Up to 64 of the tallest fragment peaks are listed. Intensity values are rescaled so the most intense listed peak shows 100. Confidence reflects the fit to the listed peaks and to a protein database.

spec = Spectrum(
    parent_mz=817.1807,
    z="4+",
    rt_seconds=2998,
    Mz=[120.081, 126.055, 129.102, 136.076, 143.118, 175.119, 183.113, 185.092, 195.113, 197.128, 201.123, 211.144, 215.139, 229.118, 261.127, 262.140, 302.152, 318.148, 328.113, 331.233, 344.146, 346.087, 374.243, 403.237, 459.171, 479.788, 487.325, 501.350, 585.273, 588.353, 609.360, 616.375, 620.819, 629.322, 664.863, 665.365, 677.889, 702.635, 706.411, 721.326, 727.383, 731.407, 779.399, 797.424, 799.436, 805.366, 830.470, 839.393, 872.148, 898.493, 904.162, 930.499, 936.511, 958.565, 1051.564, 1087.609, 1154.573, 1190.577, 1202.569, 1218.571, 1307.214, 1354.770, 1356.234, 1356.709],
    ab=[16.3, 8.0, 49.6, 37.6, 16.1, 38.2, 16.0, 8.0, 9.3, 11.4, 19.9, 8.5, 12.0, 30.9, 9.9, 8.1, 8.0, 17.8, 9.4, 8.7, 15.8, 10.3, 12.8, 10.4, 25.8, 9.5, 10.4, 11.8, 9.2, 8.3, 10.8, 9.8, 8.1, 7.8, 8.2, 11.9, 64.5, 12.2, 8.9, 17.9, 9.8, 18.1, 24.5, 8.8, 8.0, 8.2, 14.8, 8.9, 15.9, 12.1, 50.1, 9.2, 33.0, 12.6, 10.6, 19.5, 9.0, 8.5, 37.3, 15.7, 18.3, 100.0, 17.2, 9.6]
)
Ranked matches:
1) LDDDPPPSTLLKDYQNVPGIEKVDDVVKR (very high)
Share of listed intensity explained: 56%
Protein: Small ribosomal subunit protein uS15m (MRPS15, P82914)
Protein positions: 63-91
Taxon: Homo sapiens
Observed mass: 3264.694 Da
Order taken from the database: L1-D2, P7-L11, K12-V17, P18-I20, V26-K28
Labelled peaks:
- 175.119: y1
- 501.350: y4
- 616.375: y5
- 731.407: y6
- 830.470: y7
- 958.565: y8
- 479.788: y8++
- 1087.609: y9
- 1354.770: y12
- 677.889: y12++
- 1051.564: y18++
- 1307.214: y23++
- 904.162: y24+++
- 936.511: y25+++
- 229.118: b2
- 344.146: b3
- 459.171: b4
- 1154.573: b21++
- 201.123: a2
- 185.092: internal PS
- 195.113: internal PP
- 197.128: internal VP
- 215.139: internal TL
- 328.113: internal DDP
- 346.087: internal DDD
- 609.360: internal PPSTLL
- 136.076: imm Y

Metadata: Sample from Homo sapiens. The sample: clinical group: histologically normal; time: fetal; material: testis; extract: basic reversed-phase peptide fractionation; method: basic reversed-phase fractionation, LTQ Orbitrap Elite; fraction: 05. Peptides were produced with trypsin as the protease. Fragmentation technique: HCD.